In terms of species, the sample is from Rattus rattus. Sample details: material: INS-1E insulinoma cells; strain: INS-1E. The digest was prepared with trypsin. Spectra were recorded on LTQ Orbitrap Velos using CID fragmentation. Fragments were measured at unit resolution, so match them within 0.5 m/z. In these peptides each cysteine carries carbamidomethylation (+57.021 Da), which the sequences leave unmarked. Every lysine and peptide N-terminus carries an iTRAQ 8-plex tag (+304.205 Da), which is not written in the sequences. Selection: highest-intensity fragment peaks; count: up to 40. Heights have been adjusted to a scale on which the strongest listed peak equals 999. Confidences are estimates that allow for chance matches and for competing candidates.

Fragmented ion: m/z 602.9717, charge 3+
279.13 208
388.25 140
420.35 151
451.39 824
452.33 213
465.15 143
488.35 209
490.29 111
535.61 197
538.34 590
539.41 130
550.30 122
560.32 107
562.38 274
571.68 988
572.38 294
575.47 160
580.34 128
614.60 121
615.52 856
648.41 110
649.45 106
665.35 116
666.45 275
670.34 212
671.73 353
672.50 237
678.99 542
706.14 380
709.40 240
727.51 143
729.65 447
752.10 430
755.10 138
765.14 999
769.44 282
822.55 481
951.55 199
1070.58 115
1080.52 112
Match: M[Oxidation]QEIEEM[Oxidation]EK
Confidence: 0.99
Monoisotopic mass: 1805.9001 Da
Intensity explained: 21%
Cleavages seen: 5 of 8
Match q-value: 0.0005
Precursor neutral mass: 1805.893 Da
Residues whose order the peaks leave open: M1-E3, M7-E8
What each peak is:
- 451.39: y1
- 822.55: b4
- 562.38: b2-H2O or y2-H2O
- 709.40: b3
- 951.55: b5
- 727.51: y3
- 580.34: b2 or y2
- 614.60: y7++ or b7++
- 1080.52: b6